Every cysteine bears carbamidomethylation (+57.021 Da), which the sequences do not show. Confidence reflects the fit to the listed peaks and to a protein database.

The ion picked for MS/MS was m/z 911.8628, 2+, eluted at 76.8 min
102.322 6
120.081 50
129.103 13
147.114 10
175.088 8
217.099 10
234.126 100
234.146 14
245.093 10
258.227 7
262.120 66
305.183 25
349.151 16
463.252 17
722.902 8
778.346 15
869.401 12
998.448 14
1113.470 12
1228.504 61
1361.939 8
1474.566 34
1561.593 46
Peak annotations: 147.114 (y(1) +K), 234.146 (y(2) +S), 305.183 (y(3) +A), 463.252 (y(5) +SA), 869.401 (y(8) +ENY), 998.448 (y(9) +E), 1113.470 (y(10) +D), 1228.504 (y(11) +D), 1474.566 (y(13) +N[Deamidated]M), 1561.593 (y(14) +S), 262.120 (b(2) +NF), 349.151 (b(3) +S), 129.103 (y(1)-H2O), 245.093 (b(2)-NH3), 234.126 (a(2)), 120.081 (imm. F)
Call: NFSN[Deamidated]MDDEENYSAASK
Est. probability: 0.99
Modifications: deamidation on N4 | Molecular formula: C74H107N19O33S | Calculated mass: 1821.6999 Da | Precursor mass error: +6.1 ppm | Explained intensity: 89% | Bond coverage: 10 of 15 | From protein: Centromere/kinetochore protein zw10 homolog (ZW10, O43264) | Position in protein: 609-624 | Species: Homo sapiens | Observed mass: 1821.711 Da

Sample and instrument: Source organism: Homo sapiens. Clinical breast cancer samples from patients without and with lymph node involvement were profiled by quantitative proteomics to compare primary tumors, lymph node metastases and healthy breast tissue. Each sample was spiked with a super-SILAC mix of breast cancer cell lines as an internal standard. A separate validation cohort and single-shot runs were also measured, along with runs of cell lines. Sample details: strain: HMEC; material: cell line. Digestion protease: trypsin. Fragmentation: HCD.